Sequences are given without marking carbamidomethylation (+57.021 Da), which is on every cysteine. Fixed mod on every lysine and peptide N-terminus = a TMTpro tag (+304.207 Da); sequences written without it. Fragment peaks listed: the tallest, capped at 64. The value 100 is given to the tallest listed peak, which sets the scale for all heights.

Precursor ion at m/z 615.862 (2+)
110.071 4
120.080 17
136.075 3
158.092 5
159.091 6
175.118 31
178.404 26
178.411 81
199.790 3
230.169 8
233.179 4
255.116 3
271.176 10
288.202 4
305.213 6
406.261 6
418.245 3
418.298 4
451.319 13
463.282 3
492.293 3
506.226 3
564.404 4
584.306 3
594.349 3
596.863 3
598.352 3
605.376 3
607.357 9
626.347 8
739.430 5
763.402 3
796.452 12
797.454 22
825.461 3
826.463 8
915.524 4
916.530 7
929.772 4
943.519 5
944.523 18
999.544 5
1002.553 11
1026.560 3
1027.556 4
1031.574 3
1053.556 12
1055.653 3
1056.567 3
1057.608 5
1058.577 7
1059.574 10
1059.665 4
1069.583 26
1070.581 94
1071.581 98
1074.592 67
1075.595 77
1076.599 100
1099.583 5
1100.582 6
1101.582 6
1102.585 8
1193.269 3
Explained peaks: y1 +R at 175.118, y2 +L at 288.202, y4 +GF at 492.293, y5 +L at 605.376, y7 +GY at 825.461, b1 +T at 406.261, b2 +G at 463.282, b3 +Y at 626.347, b4 +L at 739.430, b5 +G at 796.452, b6 +F at 943.519, y1-NH3 at 158.092, y2-NH3 at 271.176, y3-NH3 at 418.245, a3 at 598.352, a6 at 915.524, Imm-F at 120.080, Imm-Y at 136.075, intact tag at 305.213
Likeliest peptide: TGYLGFLR, fairly high
Chemical formula: C52[13C]7H92N12[15N]2O14
Monoisotopic mass: 1229.7093 Da
Cleavages seen: 7 of 7
Observed mass: 1229.709 Da
Residues whose order the peaks leave open: none

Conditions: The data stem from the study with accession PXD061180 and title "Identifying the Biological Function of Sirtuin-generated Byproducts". The sample was obtained from Homo sapiens. Recorded for this sample: strain: HCT116; material: cell lysate; extract: soluble fraction after 48-58 °C heat gradient; multiplexed treatments: water control, O-acetyl-ADP-ribose, ADP-ribose, nicotinamide, NAD, AMP (1 mM each). The digesting enzyme was trypsin. The instrument was Orbitrap Fusion Lumos, and the fragmentation method was HCD.